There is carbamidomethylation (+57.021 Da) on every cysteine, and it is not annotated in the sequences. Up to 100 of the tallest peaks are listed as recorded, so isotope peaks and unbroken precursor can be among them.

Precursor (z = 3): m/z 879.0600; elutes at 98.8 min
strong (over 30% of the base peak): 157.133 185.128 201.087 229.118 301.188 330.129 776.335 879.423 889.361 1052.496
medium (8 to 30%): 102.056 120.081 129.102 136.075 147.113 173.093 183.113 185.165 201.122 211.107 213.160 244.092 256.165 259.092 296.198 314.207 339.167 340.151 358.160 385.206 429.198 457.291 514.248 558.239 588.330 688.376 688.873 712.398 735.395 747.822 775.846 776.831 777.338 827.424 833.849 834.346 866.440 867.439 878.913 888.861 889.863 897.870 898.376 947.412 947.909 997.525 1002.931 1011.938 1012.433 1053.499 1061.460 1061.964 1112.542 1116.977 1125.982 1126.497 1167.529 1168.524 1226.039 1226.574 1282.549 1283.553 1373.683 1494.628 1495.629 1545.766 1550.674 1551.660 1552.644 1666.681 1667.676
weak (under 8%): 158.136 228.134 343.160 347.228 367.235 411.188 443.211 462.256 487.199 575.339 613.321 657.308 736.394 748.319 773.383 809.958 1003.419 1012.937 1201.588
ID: ALAEEVEVQDGPN(+0.98)DDGEMFMRPGK
Reliability: 99%
PTMs: deamidation on N13 | Molecular formula: C110H171N29O42S2 | Error: +0.1 ppm | Share of listed intensity explained: 76% | Backbone bonds with an ion: 19 of 23 | From protein: Cytochrome c1, heme protein, mitochondrial (Cyc1, Q9D0M3) | Location: 147-170 | Organism: Mus musculus | Order taken from the database: A1-L2, P12-N13, G16-E17, P22-G23
Identified fragments: imm E = 102.056, imm F = 120.081, y1-H2O = 129.102, y1 = 147.113, a2 = 157.133, a2 iso1 = 158.136, internal AE-CO = 173.093, b2 = 185.128, internal AE = 201.087, internal EV-CO = 201.122, internal EV-H2O = 211.107, internal VQ = 228.134, internal EV = 229.118, internal QD = 244.092, b3 = 256.165, internal EE = 259.092, y3 = 301.188, internal AEE = 330.129, internal EEV-H2O = 340.151, internal VQD = 343.160, internal EEV = 358.160, b4 = 385.206, internal AEEV = 429.198, internal LAEE = 443.211, y4 = 457.291, b5 = 514.248, y5 = 588.330, b6 = 613.321, y6 = 735.395, y6 iso1 = 736.394, y13++ = 747.822, y13++ iso1 = 748.319, y14++ = 776.335, y14++ iso1 = 776.831, y14++ iso2 = 777.338, y15++ = 833.849, y15++ iso1 = 834.346, y7 = 866.440, y7 iso1 = 867.439, y16-H2O++ = 888.861, y16-NH3++ = 889.361, y16-NH3++ iso1 = 889.863, y16++ = 897.870, y16++ iso1 = 898.376, y17++ = 947.412, y17++ iso1 = 947.909, y18-H2O++ = 1002.931, y18-NH3++ = 1003.419, y18++ = 1011.938, y18++ iso1 = 1012.433, y18++ iso2 = 1012.937, y9 = 1052.496, y9 iso1 = 1053.499, y19++ = 1061.460, y19++ iso1 = 1061.964, y20-H2O++ = 1116.977, y20++ = 1125.982, y10 = 1167.529, y10 iso1 = 1168.524, y22++ = 1226.039, y11 = 1282.549, y11 iso1 = 1283.553, y13 = 1494.628, y13 iso1 = 1495.629, y14 = 1551.660, y15 = 1666.681, y15 iso1 = 1667.676

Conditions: The sample was taken from Mus musculus. The sample: genotype: wild type; material: heart; extract: integral membrane fraction (carbonate-extracted); time: adult. The digesting enzyme was trypsin.